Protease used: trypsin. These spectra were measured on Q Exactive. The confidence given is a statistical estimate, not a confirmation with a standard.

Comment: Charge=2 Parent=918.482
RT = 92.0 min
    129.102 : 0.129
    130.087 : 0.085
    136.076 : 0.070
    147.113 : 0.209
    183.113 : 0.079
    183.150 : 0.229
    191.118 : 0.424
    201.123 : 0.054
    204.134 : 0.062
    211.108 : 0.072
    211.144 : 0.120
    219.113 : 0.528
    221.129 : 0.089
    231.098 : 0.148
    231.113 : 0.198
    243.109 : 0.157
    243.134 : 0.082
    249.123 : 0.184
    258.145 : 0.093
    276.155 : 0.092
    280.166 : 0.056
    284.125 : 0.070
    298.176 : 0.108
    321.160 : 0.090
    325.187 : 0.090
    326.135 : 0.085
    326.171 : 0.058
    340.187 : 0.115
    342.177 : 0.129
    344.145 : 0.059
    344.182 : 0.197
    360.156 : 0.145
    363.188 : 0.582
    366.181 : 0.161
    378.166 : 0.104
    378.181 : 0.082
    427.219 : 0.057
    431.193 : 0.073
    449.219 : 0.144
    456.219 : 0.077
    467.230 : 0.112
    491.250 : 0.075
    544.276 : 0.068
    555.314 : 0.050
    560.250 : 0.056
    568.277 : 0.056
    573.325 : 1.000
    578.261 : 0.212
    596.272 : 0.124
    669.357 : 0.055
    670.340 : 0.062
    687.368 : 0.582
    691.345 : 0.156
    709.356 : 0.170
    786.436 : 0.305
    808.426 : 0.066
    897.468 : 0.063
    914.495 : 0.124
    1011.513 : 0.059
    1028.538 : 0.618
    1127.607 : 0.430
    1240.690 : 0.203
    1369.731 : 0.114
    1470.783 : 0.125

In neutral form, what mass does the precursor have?
The expression (m/z − 1.00728) × 2 evaluates to 1834.949 Da.

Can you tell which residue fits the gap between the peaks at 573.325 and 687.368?
Gap: 114.043 | Match: asparagine (N) | Residue mass: 114.043

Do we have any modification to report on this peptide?
No, none to report.

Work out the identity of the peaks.
147.113: y1+ +K | 276.155: y2+ +E | 363.188: y3+ +S | 573.325: y5+ +PI | 687.368: y6+ +N | 786.436: y7+ +V | 914.495: y8+ +Q | 1028.538: y9+ +N | 1127.607: y10+ +V | 1240.690: y11+ +L | 1369.731: y12+ +E | 1470.783: y13+ +T | 219.113: b2+ +AF | 366.181: b3+ +F | 467.230: b4+ +T | 596.272: b5+ +E | 709.356: b6+ +L | 808.426: b7+ +V | 129.102: y1-H2O+ | 130.087: y1-NH3+ | 258.145: y2-H2O+ | 555.314: y5-H2O+ | 669.357: y6-H2O+ | 670.340: y6-NH3+ | 897.468: y8-NH3+ | 1011.513: y9-NH3+ | 449.219: b4-H2O+ | 578.261: b5-H2O+ | 691.345: b6-H2O+ | 191.118: a2+ | 568.277: a5+ | 183.113: int IS-H2O | 183.150: int PI-CO | 201.123: int IS | 211.144: int PI | 221.129: int FT-CO | 231.098: int TE | 231.113: int FT-H2O | 243.109: int NQ | 243.134: int EL | 249.123: int FT | 280.166: int PIS-H2O | 298.176: int PIS | 325.187: int NPI | 326.171: int TEL-H2O | 342.177: int VNQ | 344.182: int TEL | 360.156: int FTE-H2O | 378.166: int FTE | 427.219: int PISE | 456.219: int NQVN | 491.250: int FTEL

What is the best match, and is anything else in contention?
  AFFTELVNQVNPISEK, probability 99%

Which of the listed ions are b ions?
b2, b3, b4, b5, b6 and b7.